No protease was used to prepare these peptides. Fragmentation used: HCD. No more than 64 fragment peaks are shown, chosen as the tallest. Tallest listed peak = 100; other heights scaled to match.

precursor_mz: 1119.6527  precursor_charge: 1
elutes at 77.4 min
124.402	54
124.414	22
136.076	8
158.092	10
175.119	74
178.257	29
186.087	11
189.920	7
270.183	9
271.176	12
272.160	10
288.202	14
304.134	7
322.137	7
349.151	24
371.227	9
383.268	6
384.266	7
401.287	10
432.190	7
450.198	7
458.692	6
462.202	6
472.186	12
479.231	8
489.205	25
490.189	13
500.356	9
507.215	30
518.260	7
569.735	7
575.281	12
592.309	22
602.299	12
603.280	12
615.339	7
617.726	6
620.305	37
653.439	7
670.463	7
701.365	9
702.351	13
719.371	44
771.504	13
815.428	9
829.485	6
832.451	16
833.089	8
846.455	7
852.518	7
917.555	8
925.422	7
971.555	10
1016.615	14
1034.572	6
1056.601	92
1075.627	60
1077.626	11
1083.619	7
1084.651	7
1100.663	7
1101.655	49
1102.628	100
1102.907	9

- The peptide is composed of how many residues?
  Length: 10 residues.

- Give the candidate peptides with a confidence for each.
  - NAYTGIVLLR, 99%

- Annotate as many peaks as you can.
  175.12 -> y1; 288.20 -> y2; 401.29 -> y3; 500.36 -> y4; 670.46 -> y6; 771.50 -> y7; 186.09 -> b2; 349.15 -> b3; 450.20 -> b4; 507.22 -> b5; 620.31 -> b6; 719.37 -> b7; 832.45 -> b8; 653.44 -> y6-NH3; 917.56 -> y8-NH3; 489.21 -> b5-H2O; 490.19 -> b5-NH3; 602.30 -> b6-H2O; 603.28 -> b6-NH3; 701.37 -> b7-H2O; 702.35 -> b7-NH3; 815.43 -> b8-NH3; 158.09 -> a2; 592.31 -> a6; 1101.66 -> p-H2O; 1102.63 -> p-NH3; 270.18 -> internal GIV; 272.16 -> internal TGI; 322.14 -> internal YTG; 371.23 -> internal TGIV; 383.27 -> internal GIVL; 136.08 -> imm(Y)

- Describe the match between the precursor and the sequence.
  From the calculated m/z, 1119.6521, an error of +0.6 ppm follows.